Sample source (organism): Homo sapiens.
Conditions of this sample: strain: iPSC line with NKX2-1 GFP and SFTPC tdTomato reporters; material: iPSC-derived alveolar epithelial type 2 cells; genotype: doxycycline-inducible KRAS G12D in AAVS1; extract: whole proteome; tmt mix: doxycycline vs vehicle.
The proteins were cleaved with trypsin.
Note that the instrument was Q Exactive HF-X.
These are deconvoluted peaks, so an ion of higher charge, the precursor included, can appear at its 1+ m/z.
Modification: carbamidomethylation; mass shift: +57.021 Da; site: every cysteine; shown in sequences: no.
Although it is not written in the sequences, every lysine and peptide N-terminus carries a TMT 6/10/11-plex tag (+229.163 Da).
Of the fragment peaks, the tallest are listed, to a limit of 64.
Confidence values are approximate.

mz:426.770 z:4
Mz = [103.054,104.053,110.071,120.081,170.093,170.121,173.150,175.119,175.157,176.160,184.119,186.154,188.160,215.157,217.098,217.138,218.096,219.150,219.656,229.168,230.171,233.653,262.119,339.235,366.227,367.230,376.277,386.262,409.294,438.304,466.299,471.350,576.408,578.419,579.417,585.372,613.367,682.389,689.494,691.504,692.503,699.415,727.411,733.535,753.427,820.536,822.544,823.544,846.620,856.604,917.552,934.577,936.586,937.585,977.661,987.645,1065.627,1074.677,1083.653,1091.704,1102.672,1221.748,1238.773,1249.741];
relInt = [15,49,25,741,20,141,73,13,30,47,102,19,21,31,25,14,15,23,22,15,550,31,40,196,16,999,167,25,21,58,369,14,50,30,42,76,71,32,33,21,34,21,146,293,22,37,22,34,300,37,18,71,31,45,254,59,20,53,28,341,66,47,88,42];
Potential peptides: {"HVFNMLKK": "99%"}
Elemental formula: C71[13C]12H137N16[15N]3O16S
Calculated mass: 1703.0525 Da
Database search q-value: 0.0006
Protein: Amyloid-beta precursor protein (APP, P05067)
Stretches of unproven order: none
Peak labels:
376.277,y1
733.535,y2
846.620,y3
977.661,y4
1091.704,y5
1238.773,y6
367.230,b1
184.119,b1^2
466.299,b2
233.653,b2^2
613.367,b3
727.411,b4
1074.677,y5-NH3
1221.748,y6-NH3
339.235,a1
438.304,a2
585.372,a3
699.415,a4
262.119,int FN
471.350,int LK
104.053,Imm-M
110.071,Imm-H
120.081,Imm-F
230.171,tag ion